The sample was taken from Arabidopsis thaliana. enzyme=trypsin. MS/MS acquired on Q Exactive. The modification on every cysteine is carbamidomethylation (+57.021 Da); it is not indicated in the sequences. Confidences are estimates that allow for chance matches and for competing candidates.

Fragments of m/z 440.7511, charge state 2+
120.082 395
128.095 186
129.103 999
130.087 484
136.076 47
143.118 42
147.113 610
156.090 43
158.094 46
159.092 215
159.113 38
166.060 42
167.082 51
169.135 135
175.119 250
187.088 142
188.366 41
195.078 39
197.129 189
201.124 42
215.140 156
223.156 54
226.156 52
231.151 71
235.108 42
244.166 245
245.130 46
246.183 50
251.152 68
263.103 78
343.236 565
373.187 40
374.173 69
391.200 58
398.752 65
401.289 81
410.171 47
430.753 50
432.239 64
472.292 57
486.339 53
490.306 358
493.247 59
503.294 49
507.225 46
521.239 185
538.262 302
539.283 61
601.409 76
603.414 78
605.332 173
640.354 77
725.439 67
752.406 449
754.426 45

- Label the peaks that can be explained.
  147.113 y(1); 246.183 y(2); 343.236 y(3); 490.306 y(4); 605.332 y(5); 752.406 y(6); 391.200 b(3); 129.103 y(1)-H2O; 130.087 y(1)-NH3; 472.292 y(4)-H2O; 373.187 b(3)-H2O; 374.173 b(3)-NH3; 521.239 b(4)-NH3; 432.239 precursor-NH3^2+; 169.135 internal PV-CO; 197.129 internal PV; 235.108 internal FD-CO; 245.130 internal FP; 263.103 internal FD; 410.171 internal FDF; 507.225 internal FDFP; 120.082 imm. F

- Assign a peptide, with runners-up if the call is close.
  KFDFPVK
Confidence: very strong

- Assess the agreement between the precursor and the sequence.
  Referenced to the computed m/z of 440.7500, the error is +2.5 ppm.

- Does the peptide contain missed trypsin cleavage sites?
  Yes, 1: after K1.

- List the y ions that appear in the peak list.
  y1, y2, y3, y4, y5 and y6.

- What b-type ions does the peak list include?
  b3.